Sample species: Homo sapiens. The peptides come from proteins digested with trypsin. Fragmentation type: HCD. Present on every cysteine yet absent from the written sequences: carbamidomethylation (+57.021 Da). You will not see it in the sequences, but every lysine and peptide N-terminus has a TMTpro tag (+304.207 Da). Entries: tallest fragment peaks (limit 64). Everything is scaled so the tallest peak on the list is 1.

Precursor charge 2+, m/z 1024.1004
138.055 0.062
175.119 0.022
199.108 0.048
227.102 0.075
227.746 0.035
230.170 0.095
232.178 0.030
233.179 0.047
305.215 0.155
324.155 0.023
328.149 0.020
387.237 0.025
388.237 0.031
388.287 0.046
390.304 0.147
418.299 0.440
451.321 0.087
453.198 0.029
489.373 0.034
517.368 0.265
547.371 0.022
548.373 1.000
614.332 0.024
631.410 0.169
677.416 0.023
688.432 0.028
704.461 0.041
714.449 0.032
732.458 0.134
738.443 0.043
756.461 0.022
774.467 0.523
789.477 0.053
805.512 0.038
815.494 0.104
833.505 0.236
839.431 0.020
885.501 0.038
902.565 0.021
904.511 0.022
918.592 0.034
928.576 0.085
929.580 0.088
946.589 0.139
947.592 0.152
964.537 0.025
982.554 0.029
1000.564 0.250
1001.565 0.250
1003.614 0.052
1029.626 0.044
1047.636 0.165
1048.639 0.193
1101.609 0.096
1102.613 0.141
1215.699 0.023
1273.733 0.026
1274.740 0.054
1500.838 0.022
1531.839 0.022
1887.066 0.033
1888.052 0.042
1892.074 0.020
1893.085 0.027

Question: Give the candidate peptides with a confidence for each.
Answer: LVNTTITPEPEPK
Estimated confidence: almost certain

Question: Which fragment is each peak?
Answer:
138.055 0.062 n/a
175.119 0.022 n/a
199.108 0.048 internal-TP
227.102 0.075 internal-PE
227.746 0.035 n/a
230.170 0.095 n/a
232.178 0.030 n/a
233.179 0.047 n/a
305.215 0.155 cleaved tag
324.155 0.023 internal-PEP
328.149 0.020 internal-TPE
387.237 0.025 n/a
388.237 0.031 n/a
388.287 0.046 n/a
390.304 0.147 a1
418.299 0.440 b1
451.321 0.087 y1
453.198 0.029 internal-PEPE
489.373 0.034 a2
517.368 0.265 b2
547.371 0.022 n/a
548.373 1.000 y2
614.332 0.024 n/a
631.410 0.169 b3
677.416 0.023 y3
688.432 0.028 n/a
704.461 0.041 a4
714.449 0.032 b4-H2O
732.458 0.134 b4
738.443 0.043 n/a
756.461 0.022 y4-H2O
774.467 0.523 y4
789.477 0.053 n/a
805.512 0.038 a5
815.494 0.104 b5-H2O
833.505 0.236 b5
839.431 0.020 n/a
885.501 0.038 y5-H2O
902.565 0.021 n/a
904.511 0.022 n/a
918.592 0.034 a6
928.576 0.085 b6-H2O
929.580 0.088 b6-H2O iso1
946.589 0.139 b6
947.592 0.152 b6 iso1
964.537 0.025 n/a
982.554 0.029 y6-H2O
1000.564 0.250 y6
1001.565 0.250 y6 iso1
1003.614 0.052 n/a
1029.626 0.044 b7-H2O
1047.636 0.165 b7
1048.639 0.193 b7 iso1
1101.609 0.096 y7
1102.613 0.141 n/a
1215.699 0.023 n/a
1273.733 0.026 b9
1274.740 0.054 n/a
1500.838 0.022 n/a
1531.839 0.022 n/a
1887.066 0.033 n/a
1888.052 0.042 n/a
1892.074 0.020 n/a
1893.085 0.027 n/a

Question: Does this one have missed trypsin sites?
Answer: No missed cleavages.